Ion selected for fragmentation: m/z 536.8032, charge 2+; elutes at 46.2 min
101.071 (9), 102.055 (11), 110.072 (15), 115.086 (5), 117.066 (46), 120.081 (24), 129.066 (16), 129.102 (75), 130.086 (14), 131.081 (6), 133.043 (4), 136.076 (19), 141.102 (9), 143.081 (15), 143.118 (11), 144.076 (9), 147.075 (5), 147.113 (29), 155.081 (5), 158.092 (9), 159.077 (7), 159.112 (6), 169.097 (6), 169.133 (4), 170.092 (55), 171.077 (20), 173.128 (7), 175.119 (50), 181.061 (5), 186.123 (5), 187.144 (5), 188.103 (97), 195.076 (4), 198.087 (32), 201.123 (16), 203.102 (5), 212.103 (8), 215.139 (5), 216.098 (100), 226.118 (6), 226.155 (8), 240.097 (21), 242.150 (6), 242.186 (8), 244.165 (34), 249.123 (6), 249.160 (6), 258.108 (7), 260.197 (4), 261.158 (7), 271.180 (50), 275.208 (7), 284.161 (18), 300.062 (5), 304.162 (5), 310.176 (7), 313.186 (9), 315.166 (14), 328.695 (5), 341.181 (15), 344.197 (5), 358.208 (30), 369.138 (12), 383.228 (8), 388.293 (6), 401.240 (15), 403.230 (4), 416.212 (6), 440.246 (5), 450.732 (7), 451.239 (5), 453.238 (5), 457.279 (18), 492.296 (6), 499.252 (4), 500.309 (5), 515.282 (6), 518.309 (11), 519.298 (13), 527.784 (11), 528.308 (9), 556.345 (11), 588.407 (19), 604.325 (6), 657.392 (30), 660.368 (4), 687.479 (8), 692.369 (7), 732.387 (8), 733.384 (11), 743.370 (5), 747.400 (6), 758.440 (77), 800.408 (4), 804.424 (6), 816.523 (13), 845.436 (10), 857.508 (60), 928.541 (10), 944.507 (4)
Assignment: [Carbamidomethyl]-SAVTTVVNPK, probable
Modifications: carbamidomethylation on the N-terminus
Formula: C46H81N13O16
Calculated monoisotopic mass: 1071.5924 Da
Mass error: -0.5 ppm
Explained intensity: 51%
Bond coverage: 9 of 9
Protein match: Integrin beta-1 (Itgb1, P09055)
Location: 785-794
Protein's organism: Mus musculus
What each peak is: b2 216.098, a2 188.103, y7 758.440, y1-H2O 129.102, y8 857.508, a1 117.066, y2 244.165, b2-H2O 198.087, y3 358.208, y6 657.392, y1 147.113, y4 457.279, VT internal 201.123, VTTV internal 401.240, y3-NH3 341.181, y1-NH3 130.086, b3 315.166, y5 556.345, y9 928.541, VVN internal 313.186, NP internal 212.103, y2-H2O 226.155, VT-CO internal 173.128, b4 416.212, TT internal 203.102, y4-NH3 440.246, b5-H2O 499.252

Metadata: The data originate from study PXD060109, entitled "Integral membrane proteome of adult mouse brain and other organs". The material is from Mus musculus. Recorded for this sample: genotype: wild type; material: bladder; extract: integral membrane fraction (carbonate-extracted); time: adult. Enzyme: trypsin.